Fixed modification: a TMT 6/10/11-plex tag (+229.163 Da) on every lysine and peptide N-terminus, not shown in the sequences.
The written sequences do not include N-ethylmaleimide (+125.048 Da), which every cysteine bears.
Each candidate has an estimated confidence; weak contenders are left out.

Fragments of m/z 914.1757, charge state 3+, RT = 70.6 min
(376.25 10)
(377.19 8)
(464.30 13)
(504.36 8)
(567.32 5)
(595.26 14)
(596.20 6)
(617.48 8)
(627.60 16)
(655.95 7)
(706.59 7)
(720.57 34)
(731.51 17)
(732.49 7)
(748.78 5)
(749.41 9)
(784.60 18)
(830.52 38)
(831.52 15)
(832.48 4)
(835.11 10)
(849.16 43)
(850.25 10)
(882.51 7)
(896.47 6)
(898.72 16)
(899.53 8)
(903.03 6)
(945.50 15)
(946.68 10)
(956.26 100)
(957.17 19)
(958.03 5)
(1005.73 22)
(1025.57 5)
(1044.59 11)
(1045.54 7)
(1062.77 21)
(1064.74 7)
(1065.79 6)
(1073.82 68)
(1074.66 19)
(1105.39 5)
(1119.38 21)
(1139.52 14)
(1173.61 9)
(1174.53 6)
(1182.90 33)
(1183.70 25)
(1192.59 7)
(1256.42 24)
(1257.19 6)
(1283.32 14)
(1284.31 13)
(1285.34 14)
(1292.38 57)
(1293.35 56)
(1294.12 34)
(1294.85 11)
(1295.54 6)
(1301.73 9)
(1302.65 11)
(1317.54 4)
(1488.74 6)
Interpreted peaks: 376.25 = y1 | 504.36 = y2 | 617.48 = y3 | 731.51 = y4 | 830.52 = y5 | 945.50 = y6 | 1044.59 = y7 | 1173.61 = y8 | 1301.73 = y10 | 1073.82 = y16++ | 1139.52 = y17++ | 1182.90 = y18++ | 464.30 = b2 | 595.26 = b3 | 749.41 = b5 | 896.47 = b6 | 627.60 = b7++ | 655.95 = b8++ | 720.57 = b9++ | 748.78 = b10++ | 784.60 = b11++ | 849.16 = b12++ | 898.72 = b13++ | 956.26 = b14++ | 1005.73 = b15++ | 1062.77 = b16++ | 1119.38 = b17++ | 1064.74 = y16-H2O++ | 567.32 = a3 | 596.20 = b3 iso1 | 732.49 = y4 iso1 | 831.52 = y5 iso1 | 946.68 = y6 iso1 | 1045.54 = y7 iso1 | 1174.53 = y8 iso1
Match: FSMPGFKGEGAEVDVNLQK (0.99)
Modifications: only the fixed ones | Formula: C115[13C]12H201N26[15N]3O35S | Calculated mass: 2739.4874 Da | Error: +6.5 ppm | Intensity explained: 61% | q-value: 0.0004 | Taxon: Mus musculus

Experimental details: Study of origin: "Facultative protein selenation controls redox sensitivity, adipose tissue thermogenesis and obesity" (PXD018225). The sample comes from Mus musculus. Cleaved with trypsin. Instrument: LTQ Orbitrap Velos; fragmentation: CID. Fragment masses are of low resolution, good to about 0.5 m/z.